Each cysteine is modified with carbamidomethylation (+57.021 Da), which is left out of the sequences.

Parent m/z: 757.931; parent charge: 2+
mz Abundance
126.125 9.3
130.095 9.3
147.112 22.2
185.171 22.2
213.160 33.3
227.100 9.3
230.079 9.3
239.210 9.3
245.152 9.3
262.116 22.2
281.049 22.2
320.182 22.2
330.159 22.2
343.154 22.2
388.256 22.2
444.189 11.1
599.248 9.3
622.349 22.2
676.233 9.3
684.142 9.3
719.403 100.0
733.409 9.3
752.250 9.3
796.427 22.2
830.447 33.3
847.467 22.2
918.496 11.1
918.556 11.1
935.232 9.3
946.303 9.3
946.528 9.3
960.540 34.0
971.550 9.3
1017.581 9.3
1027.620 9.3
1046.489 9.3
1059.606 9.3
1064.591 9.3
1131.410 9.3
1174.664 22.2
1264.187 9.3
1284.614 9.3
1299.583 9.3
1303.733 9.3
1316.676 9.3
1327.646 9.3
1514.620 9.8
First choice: VLENVLQPSFLQK
Certainty: 99%
Modifications: none
Elemental formula: C70H115N17O20
Share of listed intensity explained: 39%
Protein: Brefeldin A-inhibited guanine nucleotide-exchange protein 1 isoform X1 (LOC101501557, A0A1S2XNY0)
Location: 397-409
Taxon: Cicer arietinum
Observed mass: 1513.847 Da
Fragment ions: y1 at 147.112 | b2 at 213.160 | y3 at 388.256 | y5 at 622.349 | y6 at 719.403 | y7-NH3 at 830.447 | y7 at 847.467 | y8 at 960.540 | y9 at 1059.606

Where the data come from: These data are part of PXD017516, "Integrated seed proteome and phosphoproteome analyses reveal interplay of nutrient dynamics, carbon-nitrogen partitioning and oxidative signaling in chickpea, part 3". This sample is of Cicer arietinum origin. Phosphoproteome study of chickpea seeds across three sequential developmental phases (nutrient synthesis, accumulation and utilization), spanning the photoheterotrophic developing seed to mature and germinating seeds. TiO2-enriched phosphopeptides from each phase were analysed in triplicate. Proteins were digested with trypsin. Spectrometer: TripleTOF 6600.